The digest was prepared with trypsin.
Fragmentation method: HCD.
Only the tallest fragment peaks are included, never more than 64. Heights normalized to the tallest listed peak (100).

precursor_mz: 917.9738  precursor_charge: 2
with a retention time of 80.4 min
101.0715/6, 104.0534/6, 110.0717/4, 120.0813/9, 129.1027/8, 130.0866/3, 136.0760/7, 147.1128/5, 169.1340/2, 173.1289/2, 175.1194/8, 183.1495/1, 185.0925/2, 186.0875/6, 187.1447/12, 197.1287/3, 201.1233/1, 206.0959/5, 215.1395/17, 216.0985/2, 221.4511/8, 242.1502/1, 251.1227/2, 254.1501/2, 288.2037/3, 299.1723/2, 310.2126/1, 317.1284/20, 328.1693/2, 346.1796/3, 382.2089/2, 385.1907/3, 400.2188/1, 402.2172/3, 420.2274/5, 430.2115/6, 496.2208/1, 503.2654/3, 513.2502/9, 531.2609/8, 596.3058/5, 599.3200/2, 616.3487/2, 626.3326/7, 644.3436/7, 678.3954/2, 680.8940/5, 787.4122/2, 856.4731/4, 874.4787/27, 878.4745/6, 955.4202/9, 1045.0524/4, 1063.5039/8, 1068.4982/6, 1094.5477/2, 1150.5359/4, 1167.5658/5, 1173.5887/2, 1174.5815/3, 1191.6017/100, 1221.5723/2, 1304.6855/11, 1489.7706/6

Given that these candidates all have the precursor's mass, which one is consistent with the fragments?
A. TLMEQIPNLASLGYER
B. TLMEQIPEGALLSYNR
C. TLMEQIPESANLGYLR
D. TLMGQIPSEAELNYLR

Selected: D, TLMGQIPSEAELNYLR. The number of matched b and y ions is 4 for A, 4 for B, 5 for C and 13 for D.

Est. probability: 0.99
Fragment assignments: 1191.60 y10, 317.13 int. MGQ, 215.14 b2, 187.14 a2, 1304.69 y11, 513.25 b5-H2O, 531.26 b5, 175.12 y1, 136.08 Y immonium, 626.33 b6-H2O, 644.34 b6, 1489.77 y13, 186.09 int. GQ, 101.07 Q immonium, 104.05 M immonium, 430.21 int. LMGQ, 878.47 y7, 596.31 y10(2+), 346.18 b3, 1174.58 y10-NH3, 385.19 b4-H2O, 197.13 b2-H2O, 503.27 a5, 288.20 y2, 678.40 y5, 1094.55 y9, 1173.59 y10-H2O, 299.17 int. GQI, 616.35 a6, 328.17 b3-H2O, 185.09 int. PS, 242.15 int. QI